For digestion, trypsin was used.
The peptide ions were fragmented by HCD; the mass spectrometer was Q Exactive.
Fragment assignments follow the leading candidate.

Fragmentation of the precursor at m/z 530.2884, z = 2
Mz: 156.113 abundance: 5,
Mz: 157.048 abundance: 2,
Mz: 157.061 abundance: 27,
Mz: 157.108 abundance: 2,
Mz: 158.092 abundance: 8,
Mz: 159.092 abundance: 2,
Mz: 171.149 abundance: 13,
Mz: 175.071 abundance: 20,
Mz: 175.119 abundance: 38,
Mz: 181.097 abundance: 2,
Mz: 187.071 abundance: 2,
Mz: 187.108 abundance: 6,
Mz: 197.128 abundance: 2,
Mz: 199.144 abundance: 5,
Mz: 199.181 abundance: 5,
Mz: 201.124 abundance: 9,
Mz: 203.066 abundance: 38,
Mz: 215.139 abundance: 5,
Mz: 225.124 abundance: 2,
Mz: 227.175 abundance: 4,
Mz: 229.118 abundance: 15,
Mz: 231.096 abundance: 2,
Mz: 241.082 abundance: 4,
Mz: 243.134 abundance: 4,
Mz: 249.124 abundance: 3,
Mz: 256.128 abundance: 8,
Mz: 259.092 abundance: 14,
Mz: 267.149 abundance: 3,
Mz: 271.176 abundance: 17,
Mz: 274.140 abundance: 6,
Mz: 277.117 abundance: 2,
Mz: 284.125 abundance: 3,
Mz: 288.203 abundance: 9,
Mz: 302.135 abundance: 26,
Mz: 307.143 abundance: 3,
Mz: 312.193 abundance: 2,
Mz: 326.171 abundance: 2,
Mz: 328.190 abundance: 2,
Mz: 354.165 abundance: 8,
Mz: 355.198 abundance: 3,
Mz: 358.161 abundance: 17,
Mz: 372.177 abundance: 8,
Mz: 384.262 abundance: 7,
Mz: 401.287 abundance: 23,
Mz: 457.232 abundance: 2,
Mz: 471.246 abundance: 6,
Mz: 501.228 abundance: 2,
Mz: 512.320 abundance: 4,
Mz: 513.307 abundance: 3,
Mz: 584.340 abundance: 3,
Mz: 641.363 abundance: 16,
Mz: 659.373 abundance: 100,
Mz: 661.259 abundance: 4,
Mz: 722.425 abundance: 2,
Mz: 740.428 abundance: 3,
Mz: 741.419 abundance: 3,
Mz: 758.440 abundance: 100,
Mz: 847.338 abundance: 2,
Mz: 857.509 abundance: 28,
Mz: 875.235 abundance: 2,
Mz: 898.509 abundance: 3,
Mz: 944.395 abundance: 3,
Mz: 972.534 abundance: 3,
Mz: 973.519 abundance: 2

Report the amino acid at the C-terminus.
That is arginine (R).

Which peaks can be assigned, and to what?
157.108 -> y1-H2O; 158.092 -> y1-NH3; 171.149 -> internal-VV-CO; 175.071 -> a2; 175.119 -> y1; 199.144 -> internal-VV; 199.181 -> internal-LL-CO; 201.124 -> internal-VE-CO; 203.066 -> b2; 215.139 -> internal-EL-CO; 225.124 -> internal-EL-H2O; 227.175 -> internal-LL; 229.118 -> internal-VE; 231.096 -> internal-EE-CO; 241.082 -> internal-EE-H2O; 243.134 -> internal-EL; 259.092 -> internal-EE; 271.176 -> y2-NH3; 274.140 -> a3; 284.125 -> b3-H2O; 288.203 -> y2; 302.135 -> b3; 354.165 -> internal-EEL-H2O; 358.161 -> internal-VEE; 372.177 -> internal-EEL; 384.262 -> y3-NH3; 401.287 -> y3; 457.232 -> internal-VVEE; 471.246 -> internal-VEEL; 512.320 -> y4-H2O; 513.307 -> y4-NH3; 641.363 -> y5-H2O; 659.373 -> y5; 740.428 -> y6-H2O; 741.419 -> y6-NH3; 758.440 -> y6; 857.509 -> y7; 972.534 -> y8

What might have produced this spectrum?
SDVVEELLR
Confidence: high
Could also be: n/a